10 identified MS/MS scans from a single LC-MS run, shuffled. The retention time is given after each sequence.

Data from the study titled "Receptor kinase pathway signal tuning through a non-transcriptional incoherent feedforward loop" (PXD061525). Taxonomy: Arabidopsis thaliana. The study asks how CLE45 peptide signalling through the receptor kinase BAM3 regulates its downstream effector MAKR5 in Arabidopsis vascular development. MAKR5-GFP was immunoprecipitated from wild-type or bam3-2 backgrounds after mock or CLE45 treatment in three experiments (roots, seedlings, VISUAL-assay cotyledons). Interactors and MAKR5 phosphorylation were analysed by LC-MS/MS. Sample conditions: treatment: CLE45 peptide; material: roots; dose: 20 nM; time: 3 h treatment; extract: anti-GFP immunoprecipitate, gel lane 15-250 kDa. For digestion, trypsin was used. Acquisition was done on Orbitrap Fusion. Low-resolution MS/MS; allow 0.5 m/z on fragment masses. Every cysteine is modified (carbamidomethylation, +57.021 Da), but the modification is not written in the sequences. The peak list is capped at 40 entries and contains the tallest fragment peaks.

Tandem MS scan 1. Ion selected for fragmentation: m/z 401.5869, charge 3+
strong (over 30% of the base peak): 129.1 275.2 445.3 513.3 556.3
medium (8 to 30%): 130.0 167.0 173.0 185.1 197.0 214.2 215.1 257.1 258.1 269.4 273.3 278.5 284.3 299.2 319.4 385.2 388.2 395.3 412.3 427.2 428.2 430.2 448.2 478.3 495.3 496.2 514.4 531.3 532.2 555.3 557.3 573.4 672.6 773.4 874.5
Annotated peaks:
y1-H2O: 129.1
b5-H2O++ or y2-H2O: 257.1
y2: 275.2
y3: 388.2
b4-H2O: 412.3
y4-NH3: 428.2
b4: 430.2
y4: 445.3
b5: 531.3
b5 isotope: 532.2
y5-NH3: 556.3
y5-NH3 isotope: 557.3
y5: 573.4
y7: 773.4
y8: 874.5
What it could be:
1. KSLTTVQGLKK (0.99)
Retention time: 28.8 min

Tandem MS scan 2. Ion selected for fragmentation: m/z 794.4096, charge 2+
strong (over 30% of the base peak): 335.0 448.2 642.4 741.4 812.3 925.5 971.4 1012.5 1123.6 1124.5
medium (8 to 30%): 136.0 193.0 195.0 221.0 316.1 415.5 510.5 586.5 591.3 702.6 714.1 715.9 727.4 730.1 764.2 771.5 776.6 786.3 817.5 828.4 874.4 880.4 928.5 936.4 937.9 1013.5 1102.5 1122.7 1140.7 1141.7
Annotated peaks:
imm Y: 136.0
a2: 193.0
b2: 221.0
b3: 335.0
y4 or b4: 448.2
y6: 642.4
y7: 741.4
b7: 776.6
y8: 812.3
y9: 925.5
b9-H2O: 928.5
y10: 1012.5
y10 isotope: 1013.5
b11-H2O or y11-H2O: 1122.7
b11-NH3 or y11-NH3: 1123.6
y11 or b11: 1140.7
What it could be:
1. GYNIQSLAVGHAETK (0.99)
Retention time: 37.7 min

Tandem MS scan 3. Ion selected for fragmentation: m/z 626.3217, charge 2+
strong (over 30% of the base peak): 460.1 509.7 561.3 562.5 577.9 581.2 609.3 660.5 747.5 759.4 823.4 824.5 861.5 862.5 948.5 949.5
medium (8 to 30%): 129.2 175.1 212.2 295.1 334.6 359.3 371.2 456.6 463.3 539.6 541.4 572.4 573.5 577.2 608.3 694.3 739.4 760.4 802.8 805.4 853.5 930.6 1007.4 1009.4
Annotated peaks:
a2: 129.2
y1: 175.1
y3: 359.3
y5: 561.3
y6: 660.5
y7: 747.5
y8: 861.5
y8 isotope: 862.5
y9: 948.5
y9 isotope: 949.5
What it could be:
1. VGM(ox)SNSVTTAIR (0.99)
Retention time: 31.3 min

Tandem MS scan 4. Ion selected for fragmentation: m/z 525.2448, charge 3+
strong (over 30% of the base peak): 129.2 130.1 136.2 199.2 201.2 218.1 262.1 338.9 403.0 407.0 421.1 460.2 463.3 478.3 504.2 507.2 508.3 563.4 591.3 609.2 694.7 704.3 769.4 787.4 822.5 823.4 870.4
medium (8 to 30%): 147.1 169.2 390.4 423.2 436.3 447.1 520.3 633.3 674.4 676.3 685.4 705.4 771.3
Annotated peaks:
y1-H2O: 129.2
y1: 147.1
b2: 169.2
y2: 218.1
y4 or b5: 478.3
b6: 591.3
y5: 609.2
b7: 704.3
b7 isotope: 705.4
y6: 769.4
y7: 870.4
What it could be:
1. APHGDLLTCMEMAK (0.99)
Retention time: 42.5 min

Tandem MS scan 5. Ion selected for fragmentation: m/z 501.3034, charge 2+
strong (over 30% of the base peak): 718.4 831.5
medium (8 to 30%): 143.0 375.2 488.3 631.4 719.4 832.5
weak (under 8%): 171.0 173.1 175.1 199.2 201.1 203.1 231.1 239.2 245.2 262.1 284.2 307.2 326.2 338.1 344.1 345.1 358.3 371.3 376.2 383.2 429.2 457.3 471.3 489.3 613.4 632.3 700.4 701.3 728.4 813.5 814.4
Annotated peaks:
a2: 143.0
b2: 171.0
y1: 175.1
b3: 284.2
y5: 631.4
y5 isotope: 632.3
y6-H2O: 700.4
y6: 718.4
y6 isotope: 719.4
y7: 831.5
y7 isotope: 832.5
What it could be:
1. GLISEIITR (0.99)
Retention time: 51.7 min

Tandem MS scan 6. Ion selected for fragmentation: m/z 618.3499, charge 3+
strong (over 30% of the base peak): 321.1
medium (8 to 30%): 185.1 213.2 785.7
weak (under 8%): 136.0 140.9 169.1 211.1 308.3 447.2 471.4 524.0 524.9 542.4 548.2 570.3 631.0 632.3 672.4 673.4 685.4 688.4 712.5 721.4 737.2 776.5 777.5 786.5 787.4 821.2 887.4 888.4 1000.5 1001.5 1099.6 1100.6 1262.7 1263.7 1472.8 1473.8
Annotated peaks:
imm Y: 136.0
a2: 185.1
b2: 213.2
y3: 447.2
y4: 548.2
y10++: 632.3
y5: 685.4
y11++: 688.4
y13-H2O++: 776.5
y13++: 785.7
y14++: 821.2
y7: 887.4
y7 isotope: 888.4
y8: 1000.5
y8 isotope: 1001.5
y9: 1099.6
y9 isotope: 1100.6
y10: 1262.7
y10 isotope: 1263.7
y12: 1472.8
y12 isotope: 1473.8
What it could be:
1. LVAPPLYVLTTHTHYK (0.99)
Retention time: 49.3 min

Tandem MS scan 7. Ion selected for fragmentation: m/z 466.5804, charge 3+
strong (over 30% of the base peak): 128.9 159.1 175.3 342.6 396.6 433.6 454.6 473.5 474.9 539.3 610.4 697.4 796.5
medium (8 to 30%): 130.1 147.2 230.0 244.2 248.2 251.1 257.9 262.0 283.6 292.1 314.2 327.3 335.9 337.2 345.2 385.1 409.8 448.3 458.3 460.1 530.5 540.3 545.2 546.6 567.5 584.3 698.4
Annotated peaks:
y1: 147.2
y2: 248.2
b3: 345.2
y5: 539.3
y5 isotope: 540.3
y6: 610.4
y7: 697.4
y7 isotope: 698.4
y8: 796.5
What it could be:
1. KTDKEVSASGFTK (0.99)
Retention time: 27.1 min

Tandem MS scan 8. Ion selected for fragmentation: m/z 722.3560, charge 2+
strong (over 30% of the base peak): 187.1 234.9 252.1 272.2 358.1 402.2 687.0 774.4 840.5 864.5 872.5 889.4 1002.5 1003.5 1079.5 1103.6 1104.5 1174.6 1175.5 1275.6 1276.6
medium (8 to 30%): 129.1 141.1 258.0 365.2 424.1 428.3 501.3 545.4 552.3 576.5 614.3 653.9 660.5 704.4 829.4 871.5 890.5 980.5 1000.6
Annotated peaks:
a2: 141.1
b3-H2O: 252.1
b5-H2O: 424.1
y9++: 552.3
y5: 660.5
y12++: 687.0
y6: 774.4
y7-H2O: 871.5
y7: 889.4
y7 isotope: 890.5
y8: 1002.5
y8 isotope: 1003.5
y9: 1103.6
y9 isotope: 1104.5
y10: 1174.6
y10 isotope: 1175.5
y11: 1275.6
y11 isotope: 1276.6
What it could be:
1. APTATLDNNEELR (0.99)
Retention time: 33.2 min

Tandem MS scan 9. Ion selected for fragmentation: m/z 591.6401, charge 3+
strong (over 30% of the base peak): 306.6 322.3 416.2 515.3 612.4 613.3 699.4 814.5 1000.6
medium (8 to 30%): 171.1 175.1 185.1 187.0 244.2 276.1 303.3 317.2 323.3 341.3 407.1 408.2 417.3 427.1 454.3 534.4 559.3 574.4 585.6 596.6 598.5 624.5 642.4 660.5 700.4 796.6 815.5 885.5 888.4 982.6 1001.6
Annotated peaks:
b2: 171.1
y1: 175.1
y2: 303.3
y5++: 306.6
y3: 416.2
y3 isotope: 417.3
y4: 515.3
b6: 559.3
precursor-H2O+++: 585.6
y5: 612.4
y5 isotope: 613.3
y12-H2O++ or b7-H2O: 642.4
y6: 699.4
y6 isotope: 700.4
y7: 814.5
y7 isotope: 815.5
y8: 885.5
b9: 888.4
y9: 1000.6
y9 isotope: 1001.6
What it could be:
1. LGEATSTLDADSPVIQR (0.99)
Retention time: 39.2 min

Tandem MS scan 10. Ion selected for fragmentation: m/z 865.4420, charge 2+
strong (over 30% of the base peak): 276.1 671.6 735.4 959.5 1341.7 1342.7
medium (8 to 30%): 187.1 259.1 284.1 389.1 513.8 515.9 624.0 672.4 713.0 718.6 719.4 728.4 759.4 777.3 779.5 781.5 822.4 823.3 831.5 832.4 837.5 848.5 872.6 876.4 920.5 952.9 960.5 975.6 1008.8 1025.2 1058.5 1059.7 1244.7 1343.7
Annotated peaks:
b2-NH3: 259.1
b2: 276.1
b3: 389.1
y12++: 671.6
b6: 672.4
y6: 718.6
y7: 831.5
y7 isotope: 832.4
y8: 959.5
y8 isotope: 960.5
y9: 1058.5
y11: 1244.7
y12: 1341.7
y12 isotope: 1342.7
What it could be:
1. FQLPGEVQLVEEADR (0.99)
Retention time: 50.8 min